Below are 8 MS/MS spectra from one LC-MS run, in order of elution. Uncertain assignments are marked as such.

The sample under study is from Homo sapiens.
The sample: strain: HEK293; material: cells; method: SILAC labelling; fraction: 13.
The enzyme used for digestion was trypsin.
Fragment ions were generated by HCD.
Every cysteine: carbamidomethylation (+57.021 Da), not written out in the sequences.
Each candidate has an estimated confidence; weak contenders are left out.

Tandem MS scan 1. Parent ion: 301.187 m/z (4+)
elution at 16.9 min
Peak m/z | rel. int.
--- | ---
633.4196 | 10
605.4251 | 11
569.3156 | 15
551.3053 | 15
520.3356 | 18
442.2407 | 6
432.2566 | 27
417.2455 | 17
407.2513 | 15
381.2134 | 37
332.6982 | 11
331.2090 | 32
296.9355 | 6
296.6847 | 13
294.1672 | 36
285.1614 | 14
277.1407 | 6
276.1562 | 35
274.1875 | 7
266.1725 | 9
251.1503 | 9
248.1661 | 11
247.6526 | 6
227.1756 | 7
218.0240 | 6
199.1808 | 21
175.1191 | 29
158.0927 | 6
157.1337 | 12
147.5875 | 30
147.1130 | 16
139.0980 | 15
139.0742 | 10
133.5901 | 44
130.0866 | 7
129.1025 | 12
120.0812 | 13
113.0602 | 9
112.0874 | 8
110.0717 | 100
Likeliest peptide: RHLLIHTGVR
Certainty: 0.99
Modified residues: none
Cleavages seen: 8 of 9
Source protein: Zinc finger and BTB domain-containing protein 10 (ZBTB10, Q96DT7)
Measured neutral mass: 1200.719 Da
What each peak is: 110.0717 -> Imm-H, 112.0874 -> Imm-R-NH3, 139.0742 -> b2-NH3²⁺, 147.5875 -> b2²⁺, 158.0927 -> y1-NH3, 175.1191 -> y1, 199.1808 -> internal LL-CO, 227.1756 -> internal LL, 251.1503 -> internal HL, 266.1725 -> a2, 274.1875 -> y2, 276.1562 -> b2-H2O, 277.1407 -> b2-NH3, 285.1614 -> y5²⁺, 294.1672 -> b2, 296.6847 -> p-H2O⁴⁺, 296.9355 -> p-H2O⁴⁺ iso1, 331.2090 -> y3, 332.6982 -> y6-H2O²⁺, 407.2513 -> b3, 432.2566 -> y4, 520.3356 -> b4, 551.3053 -> y5-H2O, 569.3156 -> y5, 605.4251 -> a5, 633.4196 -> b5

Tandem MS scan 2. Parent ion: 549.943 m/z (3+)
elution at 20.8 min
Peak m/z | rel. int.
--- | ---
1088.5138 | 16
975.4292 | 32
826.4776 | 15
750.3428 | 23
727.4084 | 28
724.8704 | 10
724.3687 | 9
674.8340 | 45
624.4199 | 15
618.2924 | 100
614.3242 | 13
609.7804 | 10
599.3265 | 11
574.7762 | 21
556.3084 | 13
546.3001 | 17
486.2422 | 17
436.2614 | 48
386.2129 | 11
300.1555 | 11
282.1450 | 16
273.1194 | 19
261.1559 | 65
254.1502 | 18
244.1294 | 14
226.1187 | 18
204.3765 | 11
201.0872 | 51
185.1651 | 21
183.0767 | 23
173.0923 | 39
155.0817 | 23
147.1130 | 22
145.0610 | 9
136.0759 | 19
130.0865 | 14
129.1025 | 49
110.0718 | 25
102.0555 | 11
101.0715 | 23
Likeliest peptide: EAVLSNQRPGYGDNK
Certainty: 0.99
Modified residues: none
Cleavages seen: 7 of 14
Source protein: Homeobox protein Hox-B9 (HOXB9, P17482)
Measured neutral mass: 1646.807 Da
What each peak is: 101.0715 -> Imm-Q, 102.0555 -> a1, 129.1025 -> y1-H2O, 130.0865 -> y1-NH3, 136.0759 -> Imm-Y, 147.1130 -> y1, 155.0817 -> internal PG, 173.0923 -> a2, 183.0767 -> b2-H2O, 201.0872 -> b2, 244.1294 -> y2-NH3, 261.1559 -> y2, 282.1450 -> b3-H2O, 300.1555 -> b3, 486.2422 -> internal SNQR, 574.7762 -> y10²⁺, 609.7804 -> y11-NH3²⁺, 618.2924 -> y11²⁺, 674.8340 -> y12²⁺, 724.3687 -> y13²⁺, 724.8704 -> y13²⁺ iso1, 750.3428 -> y7

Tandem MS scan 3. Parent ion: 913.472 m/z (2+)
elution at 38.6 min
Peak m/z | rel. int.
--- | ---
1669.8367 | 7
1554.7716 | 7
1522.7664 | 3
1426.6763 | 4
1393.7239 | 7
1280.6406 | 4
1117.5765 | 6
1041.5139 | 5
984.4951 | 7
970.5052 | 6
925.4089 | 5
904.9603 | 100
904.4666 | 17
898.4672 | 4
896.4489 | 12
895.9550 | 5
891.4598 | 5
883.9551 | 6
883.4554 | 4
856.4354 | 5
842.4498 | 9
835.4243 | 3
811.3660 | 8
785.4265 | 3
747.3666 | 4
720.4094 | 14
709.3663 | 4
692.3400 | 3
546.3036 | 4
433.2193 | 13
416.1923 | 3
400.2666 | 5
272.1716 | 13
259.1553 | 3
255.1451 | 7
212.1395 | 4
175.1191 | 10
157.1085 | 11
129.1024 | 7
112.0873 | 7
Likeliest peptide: RFELYFQGPSSNKPR
Certainty: 0.99
Modified residues: none
Cleavages seen: 11 of 14
Source protein: DNA replication licensing factor MCM7 (MCM7, P33993)
Measured neutral mass: 1824.929 Da
What each peak is: 112.0873 -> Imm-R-NH3, 157.1085 -> y1-H2O, 175.1191 -> y1, 255.1451 -> y2-NH3, 272.1716 -> y2, 400.2666 -> y3, 416.1923 -> b3-NH3, 433.2193 -> b3, 546.3036 -> b4, 692.3400 -> b5-NH3, 709.3663 -> b5, 785.4265 -> y7, 835.4243 -> y14²⁺, 842.4498 -> y8, 856.4354 -> b6, 904.4666 -> p-H2O²⁺, 904.9603 -> p-NH3²⁺, 970.5052 -> y9, 984.4951 -> b7, 1041.5139 -> b8, 1117.5765 -> y10, 1280.6406 -> y11, 1393.7239 -> y12, 1426.6763 -> b12, 1522.7664 -> y13, 1554.7716 -> b13, 1669.8367 -> y14

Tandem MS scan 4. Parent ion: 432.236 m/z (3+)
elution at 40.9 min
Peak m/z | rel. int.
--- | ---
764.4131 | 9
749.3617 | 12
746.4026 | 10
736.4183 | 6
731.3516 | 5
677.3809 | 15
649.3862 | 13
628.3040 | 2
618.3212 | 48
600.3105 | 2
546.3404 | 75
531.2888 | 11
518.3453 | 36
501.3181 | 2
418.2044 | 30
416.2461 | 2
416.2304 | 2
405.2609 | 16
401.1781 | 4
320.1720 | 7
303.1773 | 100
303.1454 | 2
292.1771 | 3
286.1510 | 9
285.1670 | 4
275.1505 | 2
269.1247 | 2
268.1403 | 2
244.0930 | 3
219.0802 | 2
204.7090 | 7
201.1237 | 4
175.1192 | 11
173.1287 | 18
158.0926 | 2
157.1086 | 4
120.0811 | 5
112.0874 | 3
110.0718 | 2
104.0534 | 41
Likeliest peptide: RYLLMSIDQR
Certainty: 0.99
Modified residues: none
Cleavages seen: 7 of 9
Source protein: Small ribosomal subunit protein uS15m (MRPS15, P82914)
Measured neutral mass: 1293.686 Da
What each peak is: 104.0534 -> Imm-M, 112.0874 -> Imm-R-NH3, 157.1086 -> y1-H2O, 158.0926 -> y1-NH3, 173.1287 -> internal SI-CO, 175.1192 -> y1, 201.1237 -> internal SI, 219.0802 -> internal MS, 244.0930 -> internal DQ, 285.1670 -> y2-H2O, 286.1510 -> y2-NH3, 292.1771 -> a2, 303.1454 -> b2-NH3, 303.1773 -> y2, 320.1720 -> b2, 401.1781 -> y3-NH3, 405.2609 -> a3, 416.2304 -> b3-NH3, 418.2044 -> y3, 518.3453 -> a4, 531.2888 -> y4, 546.3404 -> b4, 600.3105 -> y5-H2O, 618.3212 -> y5, 649.3862 -> a5, 677.3809 -> b5, 731.3516 -> y6-H2O, 736.4183 -> a6, 746.4026 -> b6-H2O, 749.3617 -> y6, 764.4131 -> b6

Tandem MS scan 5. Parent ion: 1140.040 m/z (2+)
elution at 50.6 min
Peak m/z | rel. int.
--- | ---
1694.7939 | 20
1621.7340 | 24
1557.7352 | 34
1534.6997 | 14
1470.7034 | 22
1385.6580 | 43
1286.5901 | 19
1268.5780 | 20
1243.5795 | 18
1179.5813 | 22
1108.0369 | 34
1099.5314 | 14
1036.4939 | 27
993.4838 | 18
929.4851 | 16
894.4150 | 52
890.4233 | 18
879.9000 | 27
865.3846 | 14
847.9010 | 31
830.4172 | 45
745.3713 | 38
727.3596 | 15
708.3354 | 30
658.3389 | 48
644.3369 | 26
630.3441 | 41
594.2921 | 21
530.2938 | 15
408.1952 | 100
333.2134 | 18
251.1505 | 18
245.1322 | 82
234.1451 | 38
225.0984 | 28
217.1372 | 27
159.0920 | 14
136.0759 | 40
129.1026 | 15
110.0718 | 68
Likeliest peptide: LMYIHSYQSYVWNNM(+15.99)VSK
Certainty: 0.99
Modified residues: oxidation on M15
Cleavages seen: 12 of 17
Source protein: Pseudouridylate synthase 7 homolog (PUS7, Q96PZ0)
Measured neutral mass: 2278.065 Da
What each peak is: 110.0718 -> Imm-H, 129.1026 -> y1-H2O, 136.0759 -> Imm-Y, 159.0920 -> Imm-W, 217.1372 -> a2, 225.0984 -> internal HS, 234.1451 -> y2, 245.1322 -> b2, 251.1505 -> internal IH, 333.2134 -> y3, 408.1952 -> b3, 530.2938 -> y5-CH4SO, 594.2921 -> y5, 630.3441 -> a5, 644.3369 -> y6-CH4SO, 658.3389 -> b5, 708.3354 -> y6, 727.3596 -> b6-H2O, 745.3713 -> b6, 830.4172 -> y7-CH4SO, 847.9010 -> y14-CH4SO²⁺, 879.9000 -> y14²⁺, 890.4233 -> b7-H2O, 894.4150 -> y7, 929.4851 -> y8-CH4SO, 993.4838 -> y8, 1036.4939 -> b8, 1108.0369 -> p-CH4SO²⁺, 1179.5813 -> y10-CH4SO, 1243.5795 -> y10, 1268.5780 -> b10-H2O, 1286.5901 -> b10, 1385.6580 -> b11, 1470.7034 -> y12-CH4SO, 1534.6997 -> y12, 1557.7352 -> y13-CH4SO, 1621.7340 -> y13, 1694.7939 -> y14-CH4SO

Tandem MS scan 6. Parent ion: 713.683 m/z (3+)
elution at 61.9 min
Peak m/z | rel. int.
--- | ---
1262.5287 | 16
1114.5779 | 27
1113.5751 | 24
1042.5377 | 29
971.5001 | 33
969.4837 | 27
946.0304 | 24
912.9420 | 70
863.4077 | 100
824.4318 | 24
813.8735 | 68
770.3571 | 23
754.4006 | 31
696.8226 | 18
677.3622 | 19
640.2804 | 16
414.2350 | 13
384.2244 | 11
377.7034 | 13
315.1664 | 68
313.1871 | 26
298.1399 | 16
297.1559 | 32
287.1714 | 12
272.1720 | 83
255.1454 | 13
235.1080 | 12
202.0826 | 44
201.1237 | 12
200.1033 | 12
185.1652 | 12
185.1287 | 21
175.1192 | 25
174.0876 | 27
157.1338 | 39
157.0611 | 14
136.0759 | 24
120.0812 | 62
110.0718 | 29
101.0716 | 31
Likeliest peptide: NSLVVSFLSYCDYYRPR
Certainty: 0.99
Modified residues: only the fixed ones
Cleavages seen: 10 of 16
Source protein: DNA (cytosine-5)-methyltransferase 1 (DNMT1, P26358)
Measured neutral mass: 2138.027 Da
What each peak is: 120.0812 -> Imm-F, 136.0759 -> Imm-Y, 174.0876 -> a2, 175.1192 -> y1, 201.1237 -> internal SL, 202.0826 -> b2, 235.1080 -> internal SF, 255.1454 -> y2-NH3, 272.1720 -> y2, 287.1714 -> a3, 297.1559 -> b3-H2O, 298.1399 -> b3-NH3, 315.1664 -> b3, 377.7034 -> y5²⁺, 414.2350 -> b4, 640.2804 -> y9²⁺, 696.8226 -> y10²⁺, 754.4006 -> y5, 770.3571 -> y11²⁺, 813.8735 -> y12²⁺, 863.4077 -> y13²⁺, 912.9420 -> y14²⁺, 969.4837 -> y15²⁺, 1262.5287 -> y9-NH3

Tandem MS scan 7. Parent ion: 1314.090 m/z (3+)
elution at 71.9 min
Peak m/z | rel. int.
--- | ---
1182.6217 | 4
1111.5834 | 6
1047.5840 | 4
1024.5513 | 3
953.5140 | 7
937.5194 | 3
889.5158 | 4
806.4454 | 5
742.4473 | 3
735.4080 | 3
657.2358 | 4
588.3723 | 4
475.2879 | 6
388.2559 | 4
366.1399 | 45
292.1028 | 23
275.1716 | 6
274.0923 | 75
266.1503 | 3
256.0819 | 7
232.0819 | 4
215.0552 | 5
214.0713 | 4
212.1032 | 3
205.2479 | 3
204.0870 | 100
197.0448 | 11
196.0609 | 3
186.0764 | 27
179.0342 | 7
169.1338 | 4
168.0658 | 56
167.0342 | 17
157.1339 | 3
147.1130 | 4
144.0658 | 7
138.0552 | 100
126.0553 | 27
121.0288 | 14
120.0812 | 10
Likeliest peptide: RHLKMMHIAATLIQ(+0.98)RRFRTLMMRRRFLSLKK
Certainty: 0.40
Next best: RHLKMMHIAATLIQRRFRTLMMRRRFLSLKK selected as M+1 - 0.20; none of these - 0.40
Deamidation and a 13C precursor both add about 1 Da.
Measured neutral mass: 3939.248 Da
What each peak is for the leading candidate: 120.0812 -> Imm-F, 147.1130 -> y1, 1047.5840 -> b8

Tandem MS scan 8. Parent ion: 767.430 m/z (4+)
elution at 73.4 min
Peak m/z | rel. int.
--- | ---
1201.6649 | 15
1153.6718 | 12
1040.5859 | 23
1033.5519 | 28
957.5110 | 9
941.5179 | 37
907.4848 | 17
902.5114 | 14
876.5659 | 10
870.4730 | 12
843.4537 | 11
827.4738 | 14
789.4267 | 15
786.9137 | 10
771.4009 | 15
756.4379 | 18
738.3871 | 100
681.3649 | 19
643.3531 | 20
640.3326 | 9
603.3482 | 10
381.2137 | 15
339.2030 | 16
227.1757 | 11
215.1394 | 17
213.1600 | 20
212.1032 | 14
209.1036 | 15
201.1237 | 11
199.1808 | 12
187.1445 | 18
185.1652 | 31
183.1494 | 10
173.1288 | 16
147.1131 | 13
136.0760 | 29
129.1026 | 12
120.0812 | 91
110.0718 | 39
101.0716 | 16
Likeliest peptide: HAFEIIHLLTGENPLQVLVNAIINSGPR selected as M+1
Certainty: 0.90
Modified residues: none
Cleavages seen: 12 of 27
Source protein: Small ribosomal subunit protein uS7 (RPS5, P46782)
Measured neutral mass: 3065.691 Da (M+1 peak)
What each peak is: 101.0716 -> Imm-Q, 110.0718 -> Imm-H, 120.0812 -> Imm-F, 185.1652 -> internal VL-CO, 187.1445 -> internal LT-CO, 199.1808 -> internal II-CO, 209.1036 -> b2, 212.1032 -> internal NP, 213.1600 -> internal VL, 215.1394 -> internal LT, 227.1757 -> internal II, 339.2030 -> internal PLQ, 643.3531 -> y6, 681.3649 -> b12²⁺, 738.3871 -> b13²⁺, 756.4379 -> y7, 786.9137 -> b14²⁺, 827.4738 -> y8, 843.4537 -> b15²⁺, 907.4848 -> b16²⁺, 941.5179 -> y9, 1040.5859 -> y10, 1153.6718 -> y11